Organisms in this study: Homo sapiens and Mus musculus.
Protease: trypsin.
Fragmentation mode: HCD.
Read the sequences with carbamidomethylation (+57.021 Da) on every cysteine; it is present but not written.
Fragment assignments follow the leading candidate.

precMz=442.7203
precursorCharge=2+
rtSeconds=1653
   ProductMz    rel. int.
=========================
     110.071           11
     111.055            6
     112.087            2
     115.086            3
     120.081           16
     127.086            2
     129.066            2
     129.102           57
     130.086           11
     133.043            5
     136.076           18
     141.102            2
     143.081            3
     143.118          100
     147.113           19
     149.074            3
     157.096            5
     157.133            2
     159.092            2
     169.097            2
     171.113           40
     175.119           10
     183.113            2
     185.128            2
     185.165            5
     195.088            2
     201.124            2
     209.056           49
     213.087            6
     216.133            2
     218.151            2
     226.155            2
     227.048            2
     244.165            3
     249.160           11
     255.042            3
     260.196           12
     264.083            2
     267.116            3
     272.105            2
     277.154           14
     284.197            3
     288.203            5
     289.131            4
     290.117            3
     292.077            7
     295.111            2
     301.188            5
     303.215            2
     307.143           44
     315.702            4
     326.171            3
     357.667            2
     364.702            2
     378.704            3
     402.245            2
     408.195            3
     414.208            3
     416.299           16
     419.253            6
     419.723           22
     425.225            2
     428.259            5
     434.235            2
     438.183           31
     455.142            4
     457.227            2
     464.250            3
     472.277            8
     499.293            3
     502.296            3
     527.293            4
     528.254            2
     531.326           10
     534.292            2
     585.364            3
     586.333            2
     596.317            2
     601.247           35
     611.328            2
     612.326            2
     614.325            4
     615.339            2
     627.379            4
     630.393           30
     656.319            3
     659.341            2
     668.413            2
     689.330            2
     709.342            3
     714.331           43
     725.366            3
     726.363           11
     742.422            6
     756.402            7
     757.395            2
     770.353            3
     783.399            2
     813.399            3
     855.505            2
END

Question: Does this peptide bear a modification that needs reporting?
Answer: None to report.

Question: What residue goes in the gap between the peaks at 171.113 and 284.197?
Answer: Peak-to-peak difference 113.084; matches leucine or isoleucine (L/I), residue mass 113.084.

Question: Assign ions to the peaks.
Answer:
- 147.11: y1
- 307.14: y2
- 438.18: y3
- 601.25: y4
- 714.33: y5
- 357.67: y5++
- 813.40: y6
- 171.11: b2
- 284.20: b3
- 129.10: y1-H2O
- 130.09: y1-NH3
- 289.13: y2-H2O
- 290.12: y2-NH3
- 143.12: a2
- 249.16: internal-LY-CO
- 264.08: internal-MC-CO
- 267.12: internal-YM-CO
- 277.15: internal-LY
- 292.08: internal-MC
- 295.11: internal-YM
- 408.20: internal-LYM
- 455.14: internal-YMC
- 133.04: immonium C(cam)
- 136.08: immonium Y

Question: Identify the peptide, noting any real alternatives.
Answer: AVLYMCK
Confidence in the match: secure
Runners-up: none
Likely co-fragmented peptide: ERAGLSKLPDLK, 3+, precursor 442.93. Ions: y2 260.20, b4 414.21, y4 472.28, b5 527.29, y5 585.36, b6 614.33, b7 742.42, b8 855.51